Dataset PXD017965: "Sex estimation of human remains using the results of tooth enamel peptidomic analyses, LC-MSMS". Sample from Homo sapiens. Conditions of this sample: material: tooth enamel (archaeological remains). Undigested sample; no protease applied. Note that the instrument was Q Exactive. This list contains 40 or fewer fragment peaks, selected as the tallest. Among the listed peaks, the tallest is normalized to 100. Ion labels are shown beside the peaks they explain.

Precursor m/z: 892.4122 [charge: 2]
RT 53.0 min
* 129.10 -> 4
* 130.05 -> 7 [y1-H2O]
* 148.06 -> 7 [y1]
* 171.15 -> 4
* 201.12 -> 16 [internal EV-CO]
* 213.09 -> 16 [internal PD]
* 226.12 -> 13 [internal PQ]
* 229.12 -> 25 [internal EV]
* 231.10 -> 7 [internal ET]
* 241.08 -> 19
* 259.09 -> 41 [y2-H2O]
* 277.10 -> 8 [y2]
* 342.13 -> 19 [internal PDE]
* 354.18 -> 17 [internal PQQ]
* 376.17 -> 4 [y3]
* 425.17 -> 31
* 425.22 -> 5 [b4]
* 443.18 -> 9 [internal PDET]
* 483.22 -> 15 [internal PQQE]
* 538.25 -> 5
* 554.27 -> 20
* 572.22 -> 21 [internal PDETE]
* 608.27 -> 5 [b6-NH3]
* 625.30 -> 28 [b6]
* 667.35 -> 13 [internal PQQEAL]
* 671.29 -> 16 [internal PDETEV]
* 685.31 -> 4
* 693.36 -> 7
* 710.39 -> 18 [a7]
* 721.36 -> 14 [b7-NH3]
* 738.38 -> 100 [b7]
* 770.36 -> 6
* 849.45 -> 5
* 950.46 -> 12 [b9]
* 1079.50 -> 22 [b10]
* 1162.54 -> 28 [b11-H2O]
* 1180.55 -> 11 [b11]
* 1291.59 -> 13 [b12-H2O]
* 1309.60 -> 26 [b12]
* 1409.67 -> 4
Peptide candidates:
#1 APQQEALPDETEVVEE [0.99]
Precursor mass error: -3.4 ppm
Backbone bonds with an ion: 10 of 15
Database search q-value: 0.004
Protein: SPARC (SPARC, P09486)
Location: 18-33
Order not fixed by the main ion series: A1-Q4, E5-A6, P8-D9